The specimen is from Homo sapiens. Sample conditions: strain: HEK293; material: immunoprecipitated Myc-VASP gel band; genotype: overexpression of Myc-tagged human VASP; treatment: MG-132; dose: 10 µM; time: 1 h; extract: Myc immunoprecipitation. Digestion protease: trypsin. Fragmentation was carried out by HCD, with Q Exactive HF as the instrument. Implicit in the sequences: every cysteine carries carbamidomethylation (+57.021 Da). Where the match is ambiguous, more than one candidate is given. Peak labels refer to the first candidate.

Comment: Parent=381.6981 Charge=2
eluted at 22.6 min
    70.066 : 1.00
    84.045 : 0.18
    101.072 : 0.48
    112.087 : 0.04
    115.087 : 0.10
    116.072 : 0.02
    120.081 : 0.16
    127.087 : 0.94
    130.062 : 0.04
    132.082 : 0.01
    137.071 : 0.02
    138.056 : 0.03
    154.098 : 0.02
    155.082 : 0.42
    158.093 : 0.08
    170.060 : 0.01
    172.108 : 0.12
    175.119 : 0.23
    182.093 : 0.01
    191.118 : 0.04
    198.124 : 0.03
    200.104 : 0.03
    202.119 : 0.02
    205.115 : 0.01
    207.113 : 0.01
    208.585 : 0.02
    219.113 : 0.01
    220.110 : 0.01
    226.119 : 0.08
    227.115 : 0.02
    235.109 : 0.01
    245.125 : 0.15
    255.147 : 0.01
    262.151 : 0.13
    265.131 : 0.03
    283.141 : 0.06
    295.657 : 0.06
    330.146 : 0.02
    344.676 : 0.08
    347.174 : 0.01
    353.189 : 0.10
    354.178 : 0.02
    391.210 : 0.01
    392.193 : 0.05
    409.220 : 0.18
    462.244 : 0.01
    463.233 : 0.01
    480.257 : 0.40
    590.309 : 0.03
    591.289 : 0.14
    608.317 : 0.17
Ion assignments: 175.119 = y_1 +R; 262.151 = y_2 +S; 409.220 = y_3 +F; 480.257 = y_4 +A; 608.317 = y_5 +Q; 353.189 = y_6++ +P; 155.082 = b_2 +GP; 283.141 = b_3 +Q; 354.178 = b_4 +A; 158.093 = y_1-NH3; 245.125 = y_2-NH3; 391.210 = y_3-H2O; 392.193 = y_3-NH3; 462.244 = y_4-H2O; 463.233 = y_4-NH3; 590.309 = y_5-H2O; 591.289 = y_5-NH3; 295.657 = y_5-H2O++; 344.676 = y_6-NH3++; 137.071 = b_2-H2O; 265.131 = b_3-H2O; 127.087 = a_2; 255.147 = a_3; 172.108 = internal QA-CO; 191.118 = internal AF-CO; 198.124 = internal PQ-CO; 200.104 = internal QA; 207.113 = internal FS-CO; 219.113 = internal AF; 226.119 = internal PQ; 235.109 = internal FS; 347.174 = internal QAF; 70.066 = P immonium; 84.045 = Q-NH3 immonium; 101.072 = Q immonium; 112.087 = R-NH3 immonium; 120.081 = F immonium
Plausible peptides:
1. GPQAFSR - very high
Modified residues: none
Calculated monoisotopic mass: 761.3820 Da
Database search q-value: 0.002
From protein: Vasodilator-stimulated phosphoprotein (VASP, P50552)
Protein positions: 29-35
Termini: one end was not made by the enzyme